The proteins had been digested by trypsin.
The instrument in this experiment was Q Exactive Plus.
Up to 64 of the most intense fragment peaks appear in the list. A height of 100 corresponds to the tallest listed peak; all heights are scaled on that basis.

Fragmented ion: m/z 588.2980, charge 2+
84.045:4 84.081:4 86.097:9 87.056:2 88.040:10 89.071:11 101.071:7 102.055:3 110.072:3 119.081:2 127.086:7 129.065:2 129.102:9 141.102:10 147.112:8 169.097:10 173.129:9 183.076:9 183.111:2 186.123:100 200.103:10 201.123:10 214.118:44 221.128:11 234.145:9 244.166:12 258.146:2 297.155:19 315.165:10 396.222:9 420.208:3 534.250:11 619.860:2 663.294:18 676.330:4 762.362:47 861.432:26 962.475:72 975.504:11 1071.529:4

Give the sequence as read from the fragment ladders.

The precursor appears at m/z 588.2980 with charge 2+; its neutral mass is 1174.581 Da.

With water plus a proton (19.018) as the starting point, the y ladder from the C-terminus reads:
y1 147.112: +128.094 = K
y2 234.145: +87.033 = S
y ion 420.208: +186.063 = a gap, perhaps W, or A + D, or E + G
y ion 534.250: +114.042 = N
y ion 663.294: +129.044 = E
y ion 762.362: +99.068 = V
y ion 861.432: +99.070 = V
y ion 962.475: +101.043 = T
From the last y ion to the whole peptide (MH+): 213.11 = a gap, perhaps G + R, or N + V

Here is the b series, read from the N-terminus and starting from a proton (1.007):
b2 214.118: +213.111 = a gap, perhaps G + R, or N + V
b3 315.165: +101.047 = T

Together the steps give {213.111}TVVEN{186.063}SK, with each open stretch written as its mass.

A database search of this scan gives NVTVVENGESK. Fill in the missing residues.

213.111 = NV (calculated 213.111)
186.063 = GE (calculated 186.064)
Total: 1174.583 Da calculated, 1174.581 Da from the precursor.

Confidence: 99%
Ion assignments: 84.045 [immonium E-H2O], 84.081 [immonium K-NH3], 87.056 [a1], 102.055 [immonium E], 129.102 [y1-H2O], 147.112 [y1], 173.129 [int VT-CO], 183.111 [int VT-H2O], 186.123 [a2], 201.123 [int VT], 214.118 [b2], 234.145 [y2], 297.155 [b3-H2O], 315.165 [b3], 396.222 [b4-H2O], 420.208 [y4], 534.250 [y5], 663.294 [y6], 762.362 [y7], 861.432 [y8], 962.475 [y9]